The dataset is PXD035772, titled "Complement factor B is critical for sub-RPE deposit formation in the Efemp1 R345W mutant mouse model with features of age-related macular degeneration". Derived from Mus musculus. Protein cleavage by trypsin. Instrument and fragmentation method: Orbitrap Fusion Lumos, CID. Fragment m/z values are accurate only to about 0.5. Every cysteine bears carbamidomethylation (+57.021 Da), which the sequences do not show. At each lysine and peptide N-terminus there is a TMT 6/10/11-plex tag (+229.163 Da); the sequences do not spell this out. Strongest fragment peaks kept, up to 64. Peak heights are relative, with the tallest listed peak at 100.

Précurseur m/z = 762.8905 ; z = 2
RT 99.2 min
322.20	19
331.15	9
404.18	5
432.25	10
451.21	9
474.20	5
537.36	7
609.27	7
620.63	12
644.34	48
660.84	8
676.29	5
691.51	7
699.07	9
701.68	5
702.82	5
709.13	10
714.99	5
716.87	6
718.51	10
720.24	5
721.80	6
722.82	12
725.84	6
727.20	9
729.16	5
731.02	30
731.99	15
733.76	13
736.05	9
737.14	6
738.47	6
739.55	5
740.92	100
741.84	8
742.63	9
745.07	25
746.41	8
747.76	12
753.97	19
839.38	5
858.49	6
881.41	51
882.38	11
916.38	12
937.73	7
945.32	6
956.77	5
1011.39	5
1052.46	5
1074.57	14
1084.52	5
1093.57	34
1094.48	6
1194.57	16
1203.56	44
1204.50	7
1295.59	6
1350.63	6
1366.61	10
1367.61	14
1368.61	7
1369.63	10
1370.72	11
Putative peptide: TTPDLTSEEFR [near certain]
PTMs: only the fixed ones
Share of listed intensity explained: 39%
Bond coverage: 7 of 10
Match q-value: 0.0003
Protein's organism: Mus musculus
Fragment ions: 322.20 -> y2, 451.21 -> y3, 881.41 -> y7, 1093.57 -> y9, 1194.57 -> y10, 331.15 -> b1, 432.25 -> b2, 644.34 -> b4, 858.49 -> b6, 1074.57 -> b8, 1203.56 -> b9, 1350.63 -> b10, 404.18 -> a2, 753.97 -> p-H2O^2+, 882.38 -> y7 isotope, 1094.48 -> y9 isotope, 1204.50 -> b9 isotope